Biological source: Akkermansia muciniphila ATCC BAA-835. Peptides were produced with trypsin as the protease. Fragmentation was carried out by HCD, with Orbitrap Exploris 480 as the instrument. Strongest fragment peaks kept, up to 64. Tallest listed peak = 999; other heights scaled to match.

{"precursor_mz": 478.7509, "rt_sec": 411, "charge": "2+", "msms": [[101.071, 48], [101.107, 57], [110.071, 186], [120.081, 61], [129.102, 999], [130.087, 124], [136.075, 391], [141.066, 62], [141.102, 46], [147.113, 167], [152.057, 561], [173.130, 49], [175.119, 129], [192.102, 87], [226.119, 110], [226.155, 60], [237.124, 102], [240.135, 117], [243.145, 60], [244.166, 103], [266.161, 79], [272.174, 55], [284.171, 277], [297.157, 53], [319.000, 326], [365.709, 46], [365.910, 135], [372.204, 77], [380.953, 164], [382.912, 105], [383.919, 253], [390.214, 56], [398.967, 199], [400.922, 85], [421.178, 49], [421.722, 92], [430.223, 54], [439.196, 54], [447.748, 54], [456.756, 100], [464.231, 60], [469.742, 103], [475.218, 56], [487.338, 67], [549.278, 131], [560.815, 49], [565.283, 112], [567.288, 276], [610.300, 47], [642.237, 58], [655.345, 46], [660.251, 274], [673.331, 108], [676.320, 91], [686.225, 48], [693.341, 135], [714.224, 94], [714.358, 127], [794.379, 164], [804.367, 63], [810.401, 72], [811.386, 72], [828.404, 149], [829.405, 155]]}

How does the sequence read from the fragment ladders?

The precursor's neutral mass is 955.487 Da, given m/z 478.7509 and charge 2+.

y ions read from the C-terminal end; the starting point is water plus a proton (19.018):
y1 147.113: +128.095 = K
y2 284.171: +137.058 = H
y ion 567.288: +283.117 = tentatively P + W, order unknown
y ion 714.358: +147.070 = F
y ion 828.404: +114.046 = N
Beyond the last y ion, up to the whole peptide (MH+): 128.09 = K

b ladder, read from the N-terminal end, beginning with a proton (1.007):
b2 243.145: +242.138 = tentatively E + L/I, or K + N, order unknown
b3 390.214: +147.069 = F
b ion 673.331: +283.117 = tentatively P + W, order unknown
b ion 810.401: +137.070 = H
Step from the final b ion to the whole peptide (MH+ - H2O): 128.08 = K

These singly charged ions give only part of the sequence: KNF[283.117 Da]HK.

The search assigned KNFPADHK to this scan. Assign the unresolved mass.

283.117 Da is PAD, whose residues add up to 283.117.
The peptide's calculated mass is 955.488 Da.

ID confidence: 99%
Peak annotations: y1-H2O 129.102, y2 284.171, y5 567.288, imm H 110.071, y1 147.113, y7 13C 829.405, y7 828.404, y5-H2O 549.278, y6 714.358, y1-NH3 130.087, b2-NH3 226.119, b6 673.331, parent-H2O 2+ 469.742, y2-H2O 266.161, b3-H2O 372.204, b7 810.401, y7-NH3 811.386, imm F 120.081, b2 243.145, a1 101.107, b3 390.214